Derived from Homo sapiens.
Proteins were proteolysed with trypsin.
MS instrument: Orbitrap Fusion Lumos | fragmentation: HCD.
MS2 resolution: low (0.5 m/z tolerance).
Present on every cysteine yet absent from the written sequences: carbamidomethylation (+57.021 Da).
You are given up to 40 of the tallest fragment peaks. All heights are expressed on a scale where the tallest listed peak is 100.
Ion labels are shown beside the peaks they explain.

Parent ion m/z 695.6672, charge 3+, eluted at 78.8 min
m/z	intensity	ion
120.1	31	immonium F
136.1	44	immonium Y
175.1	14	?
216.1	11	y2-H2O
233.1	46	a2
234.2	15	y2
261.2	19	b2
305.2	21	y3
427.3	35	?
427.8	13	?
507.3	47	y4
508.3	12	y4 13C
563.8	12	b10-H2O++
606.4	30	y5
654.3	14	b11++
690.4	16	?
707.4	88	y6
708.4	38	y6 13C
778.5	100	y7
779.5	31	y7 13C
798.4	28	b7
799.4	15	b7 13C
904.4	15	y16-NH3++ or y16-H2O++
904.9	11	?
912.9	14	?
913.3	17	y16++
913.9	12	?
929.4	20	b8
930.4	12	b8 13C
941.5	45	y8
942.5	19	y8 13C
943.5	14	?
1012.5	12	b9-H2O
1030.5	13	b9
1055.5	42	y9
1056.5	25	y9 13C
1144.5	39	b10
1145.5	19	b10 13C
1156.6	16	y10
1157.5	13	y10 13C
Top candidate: LFTAHNNMTNYATVW[Oxidation]ASK (prob. 75%) or other (prob. 25%)
Observed mass: 2083.980 Da